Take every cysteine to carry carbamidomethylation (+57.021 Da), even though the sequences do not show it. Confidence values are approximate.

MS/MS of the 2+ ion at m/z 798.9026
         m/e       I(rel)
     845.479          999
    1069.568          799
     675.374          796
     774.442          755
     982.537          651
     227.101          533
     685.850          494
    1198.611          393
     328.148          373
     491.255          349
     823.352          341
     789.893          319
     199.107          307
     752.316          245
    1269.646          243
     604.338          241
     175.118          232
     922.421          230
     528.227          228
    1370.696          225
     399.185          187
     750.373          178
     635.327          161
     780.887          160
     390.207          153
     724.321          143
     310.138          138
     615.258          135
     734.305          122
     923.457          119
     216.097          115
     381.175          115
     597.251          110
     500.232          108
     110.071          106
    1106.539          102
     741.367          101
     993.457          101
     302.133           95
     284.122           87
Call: PETAESHAVALTTNR, 99%
Modifications: none
Formula: C66H109N21O25
Error: +0.2 ppm
Matched intensity: 98%
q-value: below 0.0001
Protein match: Bryoporin-like (LOC115571286, A0A671XID9)
Protein's organism: Sparus aurata
Observed mass: 1595.791 Da
Stretches of unproven order: T13-N14
Peak labels:
imm(H)	110.071
y1	175.118
a2	199.107
TN internal	216.097
b2	227.101
ETA-H2O internal	284.122
ETA internal	302.133
b3-H2O	310.138
b3	328.148
b4-H2O	381.175
y3	390.207
b4	399.185
y4	491.255
a5	500.232
b5	528.227
b6-H2O	597.251
y5	604.338
b6	615.258
y12++	635.327
y6	675.374
y13++	685.850
a7	724.321
b7-H2O	734.305
y14-H2O++	741.367
y14++	750.373
b7	752.316
y7	774.442
precursor-H2O++	789.893
b8	823.352
y8	845.479
b9	922.421
y9	982.537
b10	993.457
y10	1069.568
b11	1106.539
y11	1198.611
y12	1269.646
y13	1370.696

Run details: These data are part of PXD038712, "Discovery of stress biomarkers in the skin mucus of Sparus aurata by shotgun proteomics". The sample was prepared from Sparus aurata. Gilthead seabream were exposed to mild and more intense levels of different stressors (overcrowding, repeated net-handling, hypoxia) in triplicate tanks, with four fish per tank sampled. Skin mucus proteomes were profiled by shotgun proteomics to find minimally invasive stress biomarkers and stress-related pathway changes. Proteolytic enzyme: trypsin. What were the spectra measured on? Q Exactive.